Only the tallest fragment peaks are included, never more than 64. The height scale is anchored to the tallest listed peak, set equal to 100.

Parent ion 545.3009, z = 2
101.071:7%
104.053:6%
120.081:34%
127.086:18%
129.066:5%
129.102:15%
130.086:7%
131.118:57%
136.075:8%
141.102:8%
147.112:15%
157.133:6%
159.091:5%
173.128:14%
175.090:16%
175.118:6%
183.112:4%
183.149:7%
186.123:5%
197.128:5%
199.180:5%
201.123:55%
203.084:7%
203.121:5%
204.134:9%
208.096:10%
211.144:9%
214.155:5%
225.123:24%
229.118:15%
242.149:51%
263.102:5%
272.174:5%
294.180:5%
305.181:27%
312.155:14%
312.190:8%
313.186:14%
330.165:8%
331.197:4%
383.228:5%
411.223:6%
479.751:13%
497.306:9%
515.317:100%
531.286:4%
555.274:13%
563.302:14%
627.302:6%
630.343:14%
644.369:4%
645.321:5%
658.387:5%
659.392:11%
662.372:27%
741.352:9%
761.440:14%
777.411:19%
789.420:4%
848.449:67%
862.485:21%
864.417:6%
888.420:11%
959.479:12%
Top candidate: LQAFDPLTGK
Estimated probability: 0.99
Other possibilities: n/a
Mods: none
Formula: C50H80N12O15
Monoisotopic mass: 1088.5866 Da
Matched peaks: y1 at 147.112, y2 at 204.134, y3 at 305.181, y5 at 515.317, y6 at 630.343, y7 at 777.411, y8 at 848.449, b2 at 242.149, b3 at 313.186, y1-H2O at 129.102, y1-NH3 at 130.086, y2-H2O at 186.123, y5-H2O at 497.306, y9-NH3 at 959.479, y9-H2O 2+ at 479.751, b2-NH3 at 225.123, a2 at 214.155, internal PL-CO at 183.149, internal PL at 211.144, internal FD at 263.102, internal PLT-H2O at 294.180, internal PLT at 312.190, immonium Q at 101.071, immonium F at 120.081

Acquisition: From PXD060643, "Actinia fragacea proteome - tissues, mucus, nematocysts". Source organism: Actinia fragacea. Experimental condition: material: nematocysts; extract: SDT buffer protein extract, trypsin digest. Proteins were proteolysed with trypsin. Data were collected on Q Exactive HF.